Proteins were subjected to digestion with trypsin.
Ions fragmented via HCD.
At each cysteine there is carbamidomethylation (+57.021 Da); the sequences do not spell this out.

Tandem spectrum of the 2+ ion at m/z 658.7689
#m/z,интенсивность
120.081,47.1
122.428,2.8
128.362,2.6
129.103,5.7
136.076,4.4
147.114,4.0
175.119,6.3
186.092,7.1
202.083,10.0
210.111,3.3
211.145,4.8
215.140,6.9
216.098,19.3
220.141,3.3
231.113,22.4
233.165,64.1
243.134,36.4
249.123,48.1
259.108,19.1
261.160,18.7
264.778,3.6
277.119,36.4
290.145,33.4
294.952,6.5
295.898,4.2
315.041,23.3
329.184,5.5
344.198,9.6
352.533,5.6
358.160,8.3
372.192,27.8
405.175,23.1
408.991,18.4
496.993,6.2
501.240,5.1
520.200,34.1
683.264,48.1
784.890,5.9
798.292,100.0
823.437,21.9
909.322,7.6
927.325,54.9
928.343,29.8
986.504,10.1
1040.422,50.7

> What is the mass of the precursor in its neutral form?
Mass (neutral) 1315.523 Da, computed as (m/z − 1.00728) × 2.

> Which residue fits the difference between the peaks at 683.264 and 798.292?
The step is 115.028; aspartate (D) has residue mass 115.027 and matches it.

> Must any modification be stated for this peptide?
Nope.

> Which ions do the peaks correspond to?
m/z 175.119: y1
m/z 290.145: y2
m/z 405.175: y3
m/z 520.200: y4
m/z 683.264: y5
m/z 798.292: y6
m/z 927.325: y7
m/z 1040.422: y8
m/z 277.119: b2
m/z 909.322: y7-H2O
m/z 259.108: b2-H2O
m/z 372.192: b3-H2O
m/z 501.240: b4-H2O
m/z 249.123: a2
m/z 215.140: internal LE-CO
m/z 233.165: internal FL-CO
m/z 243.134: internal LE
m/z 261.160: internal FL
m/z 358.160: internal LED
m/z 120.081: imm(F)
m/z 136.076: imm(Y)

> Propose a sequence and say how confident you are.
{"EFLEDYDDDR": "confident"}

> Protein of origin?
RNA-binding protein 25 (RBM25, P49756), residues 498 to 507.

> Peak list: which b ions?
b2.